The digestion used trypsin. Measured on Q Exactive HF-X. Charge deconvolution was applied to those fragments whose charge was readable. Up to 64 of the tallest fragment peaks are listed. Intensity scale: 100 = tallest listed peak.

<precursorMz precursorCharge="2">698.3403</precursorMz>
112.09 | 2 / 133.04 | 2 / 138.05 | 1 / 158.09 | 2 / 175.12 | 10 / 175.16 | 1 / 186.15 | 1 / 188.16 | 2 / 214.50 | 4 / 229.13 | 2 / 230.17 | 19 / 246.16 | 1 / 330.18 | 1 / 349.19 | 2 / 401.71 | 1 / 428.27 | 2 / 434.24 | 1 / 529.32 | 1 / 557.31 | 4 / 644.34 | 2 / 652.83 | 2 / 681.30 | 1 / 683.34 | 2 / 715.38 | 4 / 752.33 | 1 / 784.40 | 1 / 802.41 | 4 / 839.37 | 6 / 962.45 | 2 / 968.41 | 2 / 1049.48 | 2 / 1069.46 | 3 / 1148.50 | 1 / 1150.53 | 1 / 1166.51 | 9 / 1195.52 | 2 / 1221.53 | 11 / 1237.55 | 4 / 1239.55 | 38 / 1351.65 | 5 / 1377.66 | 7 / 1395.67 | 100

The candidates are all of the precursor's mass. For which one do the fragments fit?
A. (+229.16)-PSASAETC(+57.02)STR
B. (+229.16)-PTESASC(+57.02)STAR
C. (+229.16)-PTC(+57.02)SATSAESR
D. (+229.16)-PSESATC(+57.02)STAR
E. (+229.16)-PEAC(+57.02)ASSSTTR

B, that is, (+229.16)-PTESASC(+57.02)STAR. b and y ion matches: 2 for A, 16 for B, 4 for C, 8 for D and 2 for E.

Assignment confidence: 99%
Labelled peaks: imm R-NH3 at 112.09, imm C(cam) at 133.04, y1-NH3 at 158.09, y1 at 175.12, y2-NH3 at 229.13, cleaved tag at 230.17, y2 at 246.16, y3-NH3 at 330.18, b2 at 428.27, y4 at 434.24, a3 at 529.32, b3 at 557.31, b4 at 644.34, y6 at 681.30, b5 at 715.38, y7 at 752.33, b6-H2O at 784.40, b6 at 802.41, y8 at 839.37, b7 at 962.45, y9 at 968.41, b8 at 1049.48, y10 at 1069.46, b9 at 1150.53, precursor at 1395.67